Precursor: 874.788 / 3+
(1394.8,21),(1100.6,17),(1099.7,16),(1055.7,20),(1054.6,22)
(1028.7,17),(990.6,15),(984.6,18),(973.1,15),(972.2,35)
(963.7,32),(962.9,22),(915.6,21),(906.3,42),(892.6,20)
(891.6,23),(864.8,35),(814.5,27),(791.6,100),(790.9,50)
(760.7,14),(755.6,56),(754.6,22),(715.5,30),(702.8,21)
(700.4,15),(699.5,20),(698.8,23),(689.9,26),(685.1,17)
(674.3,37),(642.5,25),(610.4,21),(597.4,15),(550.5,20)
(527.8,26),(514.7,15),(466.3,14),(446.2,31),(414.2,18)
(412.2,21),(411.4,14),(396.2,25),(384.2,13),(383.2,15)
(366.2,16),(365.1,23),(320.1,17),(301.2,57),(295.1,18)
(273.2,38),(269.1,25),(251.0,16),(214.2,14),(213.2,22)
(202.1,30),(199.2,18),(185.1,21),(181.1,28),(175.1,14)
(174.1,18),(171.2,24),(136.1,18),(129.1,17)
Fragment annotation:
  269.1 y2
  383.2 y3
  301.2 b2
  414.2 b3
  754.6 b7
  891.6 b8
  446.2 b8^2
  1028.7 b9
  1099.7 b10
  550.5 b10^2
  642.5 b12^2
  698.8 b13^2
  755.6 b14^2
  790.9 b15^2
  527.8 b15^3
  864.8 b16^2
  972.2 b18^2
  251.0 y2-H2O
  365.1 y3-H2O
  396.2 b3-H2O
  689.9 b13-H2O^2
  906.3 b17-H2O^2
  273.2 a2
  136.1 Imm-Y
Candidates, best first: {"HYIGGILHHAPSLLAFTNPTVNSY": "near certain"}
Modified residues: none | Backbone bonds with an ion: 14 of 23 | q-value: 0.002 | From protein: Glutamine synthetase (glnA, A0R079) | Species: Mycolicibacterium smegmatis | Specificity: one end was not made by the enzyme

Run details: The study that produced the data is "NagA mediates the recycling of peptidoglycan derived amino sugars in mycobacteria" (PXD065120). Sample from Mycolicibacterium smegmatis. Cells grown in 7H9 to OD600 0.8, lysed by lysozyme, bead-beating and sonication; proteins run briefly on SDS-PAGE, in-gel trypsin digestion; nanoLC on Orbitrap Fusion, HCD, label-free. Experimental condition: material: whole cells; medium: Middlebrook 7H9; time: mid-exponential phase (OD600 0.8); genotype: wild type. Proteolysis was carried out with trypsin. Spectrometer: Orbitrap Fusion. Fragment masses are of low resolution, good to about 0.5 m/z.